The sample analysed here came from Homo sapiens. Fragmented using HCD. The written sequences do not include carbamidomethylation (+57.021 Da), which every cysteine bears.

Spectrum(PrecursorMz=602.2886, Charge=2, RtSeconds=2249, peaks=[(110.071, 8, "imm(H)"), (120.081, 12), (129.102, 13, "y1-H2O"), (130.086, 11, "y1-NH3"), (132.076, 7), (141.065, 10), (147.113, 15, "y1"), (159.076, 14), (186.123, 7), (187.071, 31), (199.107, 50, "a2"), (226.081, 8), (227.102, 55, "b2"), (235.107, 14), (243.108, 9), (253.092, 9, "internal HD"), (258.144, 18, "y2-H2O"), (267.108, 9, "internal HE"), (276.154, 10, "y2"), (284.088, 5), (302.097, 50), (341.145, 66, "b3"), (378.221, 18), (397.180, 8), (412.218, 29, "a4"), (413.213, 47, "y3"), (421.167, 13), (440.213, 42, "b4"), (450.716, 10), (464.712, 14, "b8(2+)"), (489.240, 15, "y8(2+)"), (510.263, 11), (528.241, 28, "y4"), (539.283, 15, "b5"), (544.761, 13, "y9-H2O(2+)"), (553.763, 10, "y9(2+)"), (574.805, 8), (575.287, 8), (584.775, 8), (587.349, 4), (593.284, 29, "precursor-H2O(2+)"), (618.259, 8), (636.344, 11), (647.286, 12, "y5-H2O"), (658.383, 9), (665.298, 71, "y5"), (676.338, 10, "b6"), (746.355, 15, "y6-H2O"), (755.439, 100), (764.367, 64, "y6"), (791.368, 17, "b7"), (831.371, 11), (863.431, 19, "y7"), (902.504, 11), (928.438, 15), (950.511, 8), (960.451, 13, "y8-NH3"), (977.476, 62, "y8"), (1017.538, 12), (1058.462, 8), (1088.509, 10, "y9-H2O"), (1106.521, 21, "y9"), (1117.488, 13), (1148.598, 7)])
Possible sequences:
1. PENVVHDHEK, firm
Molecular formula: C51H78N16O18
Theoretical neutral mass: 1202.5680 Da
Bonds covered: 9 of 9
Precursor neutral mass: 1202.563 Da